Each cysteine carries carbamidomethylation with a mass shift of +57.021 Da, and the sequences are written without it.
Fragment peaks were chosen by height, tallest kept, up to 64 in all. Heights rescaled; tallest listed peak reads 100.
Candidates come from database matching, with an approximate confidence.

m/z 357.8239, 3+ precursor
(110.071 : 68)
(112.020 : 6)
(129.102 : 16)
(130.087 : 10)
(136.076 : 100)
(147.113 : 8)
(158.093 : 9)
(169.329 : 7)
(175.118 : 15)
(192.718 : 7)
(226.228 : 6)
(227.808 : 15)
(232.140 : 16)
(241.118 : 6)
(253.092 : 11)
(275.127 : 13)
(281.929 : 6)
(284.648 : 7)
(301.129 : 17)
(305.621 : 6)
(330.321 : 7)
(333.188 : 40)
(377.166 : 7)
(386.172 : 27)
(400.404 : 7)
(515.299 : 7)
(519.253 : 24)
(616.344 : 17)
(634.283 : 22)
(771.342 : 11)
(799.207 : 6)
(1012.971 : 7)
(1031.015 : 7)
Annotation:
mz,ion
175.118,y1
232.140,y2
333.188,y3
519.253,y5
634.283,y6
771.342,y7
386.172,y7(2+)
301.129,b2
305.621,b5(2+)
158.093,y1-NH3
377.166,y7-H2O(2+)
253.092,internal-HD
275.127,internal-HH
110.071,H immonium
136.076,Y immonium
Interpretation: YHHDGETGR (0.99)
Molecular formula: C44H62N16O16; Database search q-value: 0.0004; From protein: Protein misato homolog 1 (Msto1, Q2YDW2); Organism: Mus musculus; Neutral mass: 1070.450 Da; Order not fixed by the main ion series: Y1-H2

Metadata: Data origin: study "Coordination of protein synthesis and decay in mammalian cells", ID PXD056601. Organism: Mus musculus. The proteins had been digested by trypsin. For these measurements the instrument was Orbitrap Exploris 480 and fragmentation was done by HCD.